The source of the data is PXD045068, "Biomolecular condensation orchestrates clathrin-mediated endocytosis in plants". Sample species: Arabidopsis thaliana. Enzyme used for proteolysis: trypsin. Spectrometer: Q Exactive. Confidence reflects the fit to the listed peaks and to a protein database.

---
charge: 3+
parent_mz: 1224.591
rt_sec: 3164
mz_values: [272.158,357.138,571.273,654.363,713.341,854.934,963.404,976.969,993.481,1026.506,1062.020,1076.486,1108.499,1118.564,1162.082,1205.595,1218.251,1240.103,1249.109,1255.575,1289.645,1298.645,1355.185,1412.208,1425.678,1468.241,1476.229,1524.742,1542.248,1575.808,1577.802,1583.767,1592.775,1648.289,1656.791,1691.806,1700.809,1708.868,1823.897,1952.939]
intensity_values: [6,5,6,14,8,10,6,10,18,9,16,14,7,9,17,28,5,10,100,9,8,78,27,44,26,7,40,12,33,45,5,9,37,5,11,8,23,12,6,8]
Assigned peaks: 654.36 = y5, 993.48 = y8 +HSD, 1108.50 = y9 +D, 1255.58 = y10 +F, 1425.68 = y12 +GL, 713.34 = y12++, 1524.74 = y13 +V, 1708.87 = y15 +AL, 854.93 = y15++, 1823.90 = y16 +D, 1952.94 = y17 +E, 976.97 = y17++, 1026.51 = y18++ +V, 1062.02 = y19++ +A, 1118.56 = y20++ +L, 1162.08 = y21++ +S, 1205.60 = y22++ +S, 1249.11 = y23++ +S, 1298.65 = y24++ +V, 1355.19 = y25++ +L, 1412.21 = y26++ +N, 1542.25 = y28++ +ME, 1592.78 = y29++ +T, 1700.81 = y31++ +SE, 272.16 = b3 +SAI, 963.40 = b9, 1076.49 = b10 +L, 1240.10 = y23-H2O++, 1289.65 = y24-H2O++, 1583.77 = y29-H2O++, 1648.29 = y30-H2O++, 1691.81 = y31-H2O++, 571.27 = b6-H2O
Proposed sequence: SAISETMENLVSSSLAVEDALVGLFDHSDHTLQR
Estimated confidence: 90%
Mods: none
Molecular formula: C156H251N43O57S
Theoretical neutral mass: 3670.7785 Da
Matched intensity: 84%
Bond coverage: 21 of 33
Precursor neutral mass: 3670.751 Da
Order not shown by the fragments: S1-I3, S4-E5, M7-E8, A20-L21, G23-L24, H27-D29, H30-R34